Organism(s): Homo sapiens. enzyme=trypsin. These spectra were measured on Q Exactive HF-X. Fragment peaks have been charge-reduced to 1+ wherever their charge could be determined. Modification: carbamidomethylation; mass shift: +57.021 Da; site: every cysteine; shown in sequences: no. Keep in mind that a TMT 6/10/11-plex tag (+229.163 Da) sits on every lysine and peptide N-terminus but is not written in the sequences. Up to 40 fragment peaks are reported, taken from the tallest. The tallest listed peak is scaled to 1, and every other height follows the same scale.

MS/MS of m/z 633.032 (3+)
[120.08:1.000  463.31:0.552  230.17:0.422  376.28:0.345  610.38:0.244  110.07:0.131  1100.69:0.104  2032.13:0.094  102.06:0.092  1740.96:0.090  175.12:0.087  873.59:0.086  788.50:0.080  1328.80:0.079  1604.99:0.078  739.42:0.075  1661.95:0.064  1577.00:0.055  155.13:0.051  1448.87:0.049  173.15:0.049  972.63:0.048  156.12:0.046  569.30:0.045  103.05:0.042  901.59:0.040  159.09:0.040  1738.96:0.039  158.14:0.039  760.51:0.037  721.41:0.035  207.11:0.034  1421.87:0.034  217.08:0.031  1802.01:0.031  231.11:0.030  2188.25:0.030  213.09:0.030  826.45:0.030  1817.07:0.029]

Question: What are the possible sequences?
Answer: KSNLAQVEHWAR (confident)

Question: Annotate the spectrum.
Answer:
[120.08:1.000[?]  463.31:0.552[?]  230.17:0.422[whole tag]  376.28:0.345[?]  610.38:0.244[?]  110.07:0.131[H immonium]  1100.69:0.104[b(6)]  2032.13:0.094[?]  102.06:0.092[E immonium]  1740.96:0.090[?]  175.12:0.087[y(1)]  873.59:0.086[a(4)]  788.50:0.080[b(3)]  1328.80:0.079[b(8)]  1604.99:0.078[?]  739.42:0.075[?]  1661.95:0.064[?]  1577.00:0.055[?]  155.13:0.051[?]  1448.87:0.049[?]  173.15:0.049[?]  972.63:0.048[b(5)]  156.12:0.046[?]  569.30:0.045[y(4)]  103.05:0.042[?]  901.59:0.040[b(4)]  159.09:0.040[W immonium]  1738.96:0.039[?]  158.14:0.039[?]  760.51:0.037[a(3)]  721.41:0.035[?]  207.11:0.034[?]  1421.87:0.034[?]  217.08:0.031[?]  1802.01:0.031[?]  231.11:0.030[?]  2188.25:0.030[?]  213.09:0.030[?]  826.45:0.030[?]  1817.07:0.029[?]]

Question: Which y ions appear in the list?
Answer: y1 and y4.

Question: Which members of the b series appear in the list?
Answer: b3, b4, b5, b6 and b8.